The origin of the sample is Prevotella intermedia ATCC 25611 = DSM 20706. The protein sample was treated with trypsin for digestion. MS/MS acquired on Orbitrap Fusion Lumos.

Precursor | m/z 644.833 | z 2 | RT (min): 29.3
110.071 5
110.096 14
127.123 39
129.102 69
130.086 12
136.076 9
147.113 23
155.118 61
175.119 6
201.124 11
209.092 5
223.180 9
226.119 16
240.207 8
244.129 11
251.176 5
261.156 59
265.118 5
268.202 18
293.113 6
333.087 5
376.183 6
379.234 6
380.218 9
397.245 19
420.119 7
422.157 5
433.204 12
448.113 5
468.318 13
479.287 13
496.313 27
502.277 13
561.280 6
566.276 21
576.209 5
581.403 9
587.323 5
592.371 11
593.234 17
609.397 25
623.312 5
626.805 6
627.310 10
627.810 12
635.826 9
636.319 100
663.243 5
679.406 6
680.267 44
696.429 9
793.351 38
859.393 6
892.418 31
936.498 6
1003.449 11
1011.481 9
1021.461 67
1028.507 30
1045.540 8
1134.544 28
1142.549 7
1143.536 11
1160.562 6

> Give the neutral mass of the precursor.
1287.651 Da = 2 × (m/z − 1.00728).

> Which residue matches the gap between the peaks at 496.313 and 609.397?
Here the gap is 113.084, a match for leucine or isoleucine (L/I) with its residue mass of 113.084.

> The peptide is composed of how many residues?
The peptide is 11 residues long.

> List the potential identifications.
(+26)-KLEVLSC(cam)GDNK
How sure: probable, 90%
Other candidates: nothing close

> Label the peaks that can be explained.
147.113 = y1 +K, 261.156 = y2 +N, 376.183 = y3 +D, 433.204 = y4 +G, 593.234 = y5 +C(cam), 680.267 = y6 +S, 793.351 = y7 +L, 892.418 = y8 +V, 1021.461 = y9 +E, 1134.544 = y10 +L, 155.118 = b1 +(+26)-K, 268.202 = b2 +L, 397.245 = b3 +E, 496.313 = b4 +V, 609.397 = b5 +L, 696.429 = b6 +S, 1028.507 = b9 +C(cam)GD, 1142.549 = b10 +N, 129.102 = y1-H2O, 130.086 = y1-NH3, 244.129 = y2-NH3, 576.209 = y5-NH3, 663.243 = y6-NH3, 1003.449 = y9-H2O, 251.176 = b2-NH3, 379.234 = b3-H2O, 380.218 = b3-NH3, 479.287 = b4-NH3, 592.371 = b5-NH3, 679.406 = b6-NH3, 1011.481 = b9-NH3, 127.123 = a1, 240.207 = a2, 468.318 = a4, 581.403 = a5, 635.826 = p-H2O 2+, 636.319 = p-NH3 2+, 201.124 = int. LS, 333.087 = int. C(cam)GD, 420.119 = int. SC(cam)GD

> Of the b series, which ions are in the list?
b1, b2, b3, b4, b5, b6, b9 and b10.

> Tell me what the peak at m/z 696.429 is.
The ion b6 accounts for m/z 696.429: the first 6 residues (KLEVLS), charge 1+.

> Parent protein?
Leucine rich repeat protein (PIOMA14_I_1926, A0A0T7AN74), residues 601 to 611 (other genes whose proteins hold it: 11).